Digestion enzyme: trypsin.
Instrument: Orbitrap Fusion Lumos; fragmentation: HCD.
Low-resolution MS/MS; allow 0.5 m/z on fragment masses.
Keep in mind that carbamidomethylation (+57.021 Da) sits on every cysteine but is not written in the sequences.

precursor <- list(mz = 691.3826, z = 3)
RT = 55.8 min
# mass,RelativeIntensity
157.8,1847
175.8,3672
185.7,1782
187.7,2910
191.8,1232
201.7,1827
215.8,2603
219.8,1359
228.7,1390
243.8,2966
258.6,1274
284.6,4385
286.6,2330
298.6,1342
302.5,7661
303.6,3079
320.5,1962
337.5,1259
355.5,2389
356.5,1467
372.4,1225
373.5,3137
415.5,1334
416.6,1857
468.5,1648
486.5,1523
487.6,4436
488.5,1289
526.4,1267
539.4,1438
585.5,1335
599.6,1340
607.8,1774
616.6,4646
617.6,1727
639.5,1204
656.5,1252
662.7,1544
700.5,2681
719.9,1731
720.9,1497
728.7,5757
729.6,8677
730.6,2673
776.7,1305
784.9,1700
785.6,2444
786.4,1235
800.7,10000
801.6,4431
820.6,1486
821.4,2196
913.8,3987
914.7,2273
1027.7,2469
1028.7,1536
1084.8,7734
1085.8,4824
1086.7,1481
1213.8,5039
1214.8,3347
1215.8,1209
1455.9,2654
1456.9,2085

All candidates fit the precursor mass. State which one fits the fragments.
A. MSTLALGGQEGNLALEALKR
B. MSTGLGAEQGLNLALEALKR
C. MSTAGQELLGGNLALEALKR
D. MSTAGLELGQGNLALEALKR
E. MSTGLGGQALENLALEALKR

A, namely MSTLALGGQEGNLALEALKR. Count the b and y ions that match: 17 for A, 12 for B, 12 for C, 12 for D and 11 for E.

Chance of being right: 99%
Ions assigned: 416.6 -> y_3, 487.6 -> y_4, 616.6 -> y_5, 729.6 -> y_6, 800.7 -> y_7, 913.8 -> y_8, 1027.7 -> y_9, 1084.8 -> y_10, 1213.8 -> y_11, 607.8 -> y_11++, 1455.9 -> y_14, 728.7 -> y_14++, 820.6 -> y_16++, 585.5 -> y_17+++, 656.5 -> b_7-H2O, 599.6 -> b_6-H2O or y_5-NH3, 488.5 -> y_4 13C, 617.6 -> y_5 13C, 730.6 -> y_6 13C, 801.6 -> y_7 13C, 914.7 -> y_8 13C, 1028.7 -> y_9 13C, 1085.8 -> y_10 13C, 1214.8 -> y_11 13C